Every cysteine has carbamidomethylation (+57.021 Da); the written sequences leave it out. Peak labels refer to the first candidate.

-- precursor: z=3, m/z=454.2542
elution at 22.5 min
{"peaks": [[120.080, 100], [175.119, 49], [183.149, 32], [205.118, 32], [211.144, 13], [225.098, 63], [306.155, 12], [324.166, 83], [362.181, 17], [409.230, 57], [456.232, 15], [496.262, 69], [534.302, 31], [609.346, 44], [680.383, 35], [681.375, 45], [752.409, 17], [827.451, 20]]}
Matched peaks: 175.119 (y1), 409.230 (y3), 205.118 (y3^2), 496.262 (y4), 609.346 (y5), 680.383 (y6), 827.451 (y7), 225.098 (b2), 324.166 (b3), 534.302 (b5), 681.375 (b6), 752.409 (b7), 306.155 (b3-18), 183.149 (internal-PI-28), 211.144 (internal-PI), 120.080 (F immonium)
Putative IDs:
1. SHVPIFALSPHR | 99%
Molecular formula: C63H97N19O15; Theoretical neutral mass: 1359.7412 Da; Precursor mass error: -0.3 ppm; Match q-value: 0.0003; Observed mass: 1359.741 Da

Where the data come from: Experimental condition: material: biological traces on historical clothing; extract: SDS-PAGE single band, trypsin digest. The digesting enzyme was trypsin. Spectra were acquired on Orbitrap Astral.